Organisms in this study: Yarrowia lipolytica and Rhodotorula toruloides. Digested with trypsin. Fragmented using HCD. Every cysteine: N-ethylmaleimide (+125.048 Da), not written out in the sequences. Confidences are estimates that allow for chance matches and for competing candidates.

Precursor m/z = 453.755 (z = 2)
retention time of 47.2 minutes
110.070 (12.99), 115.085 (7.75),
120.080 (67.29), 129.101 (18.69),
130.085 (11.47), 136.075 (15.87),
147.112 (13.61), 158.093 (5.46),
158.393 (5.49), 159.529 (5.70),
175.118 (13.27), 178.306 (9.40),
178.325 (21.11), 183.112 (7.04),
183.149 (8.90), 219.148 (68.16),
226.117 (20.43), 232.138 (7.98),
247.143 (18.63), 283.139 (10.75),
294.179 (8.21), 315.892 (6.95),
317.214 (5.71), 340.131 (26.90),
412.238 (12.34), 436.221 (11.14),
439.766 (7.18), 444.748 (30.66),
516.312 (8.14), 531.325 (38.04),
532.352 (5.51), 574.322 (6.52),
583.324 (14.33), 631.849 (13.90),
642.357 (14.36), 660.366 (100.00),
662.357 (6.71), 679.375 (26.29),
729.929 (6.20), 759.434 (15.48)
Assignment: FVESIVGR
Match confidence: high, 98%
Calculated mass: 905.4971 Da
Explained intensity: 53%
Backbone bonds with an ion: 5 of 7
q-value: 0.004
Stretches of unproven order: S4-V6
Assigned peaks:
y6+	660.366
a2+	219.148
Imm-F	120.080
y5+	531.325
parent-H2O++	444.748
b2+	247.143
y7+	759.434
y6-H2O+	642.357
y1+	175.118
y2+	232.138
y1-NH3+	158.093